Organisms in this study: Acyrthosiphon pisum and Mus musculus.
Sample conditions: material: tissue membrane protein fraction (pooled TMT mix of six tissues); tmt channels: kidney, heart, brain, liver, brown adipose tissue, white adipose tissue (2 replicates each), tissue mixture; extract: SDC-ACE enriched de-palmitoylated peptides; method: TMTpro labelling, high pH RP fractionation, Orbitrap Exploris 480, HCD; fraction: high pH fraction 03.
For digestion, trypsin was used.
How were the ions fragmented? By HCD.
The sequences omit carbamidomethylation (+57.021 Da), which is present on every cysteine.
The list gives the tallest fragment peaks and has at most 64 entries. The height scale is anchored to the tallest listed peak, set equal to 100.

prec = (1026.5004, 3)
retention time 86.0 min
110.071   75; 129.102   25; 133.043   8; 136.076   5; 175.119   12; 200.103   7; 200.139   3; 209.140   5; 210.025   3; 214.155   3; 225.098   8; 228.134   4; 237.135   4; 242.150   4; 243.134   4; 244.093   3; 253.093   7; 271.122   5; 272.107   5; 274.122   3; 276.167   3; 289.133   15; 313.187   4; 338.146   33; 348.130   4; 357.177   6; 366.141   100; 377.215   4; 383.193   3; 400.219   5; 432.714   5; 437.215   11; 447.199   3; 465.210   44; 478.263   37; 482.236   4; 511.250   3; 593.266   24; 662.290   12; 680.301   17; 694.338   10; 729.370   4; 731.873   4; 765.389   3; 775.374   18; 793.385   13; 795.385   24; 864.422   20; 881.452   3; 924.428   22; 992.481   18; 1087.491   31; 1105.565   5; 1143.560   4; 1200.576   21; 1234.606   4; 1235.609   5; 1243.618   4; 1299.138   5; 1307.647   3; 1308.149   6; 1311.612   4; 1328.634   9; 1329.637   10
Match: (ac)-ADHVQSLAQLENLCKQLYETTDTTTR (prob. 99%)
Modified residues: acetylation on the N-terminus; Molecular formula: C129H209N37O48S; Monoisotopic mass: 3076.4771 Da; Error: +0.7 ppm; Explained intensity: 90%; Cleavages seen: 19 of 25; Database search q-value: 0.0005; Source protein: Exportin-7 (Xpo7, Q9EPK7); Residues: 2-27; Organism: Mus musculus
Fragment matches:
mz,ion
366.141,b3
110.071,immonium H
465.210,b4
478.263,y4
338.146,a3
1087.491,y9
593.266,b5
795.385,y7
924.428,y8
1200.576,y10
864.422,b8
775.374,b7-H2O
992.481,b9
680.301,b6
289.133,CK internal
793.385,b7
662.290,b6-H2O
175.119,y1
437.215,a4
1329.637,y11+i
694.338,y6
1328.634,y11
133.043,immonium C(cam)
225.098,DH-CO internal
200.103,AQ internal
253.093,DH internal
357.177,LEN internal
400.219,QSLA internal
136.076,immonium Y
1105.565,b10
432.714,b8(2+)
209.140,HV-CO internal
1235.609,b11+i
237.135,HV internal
348.130,b3-H2O
1234.606,b11
242.150,QL internal
1311.612,y11-NH3
228.134,VQ internal
243.134,LE internal
313.187,LAQ internal
377.215,y3
244.093,EN internal
214.155,QL-CO internal
200.139,VQ-CO internal
447.199,b4-H2O
276.167,y2
765.389,a7
274.122,LC internal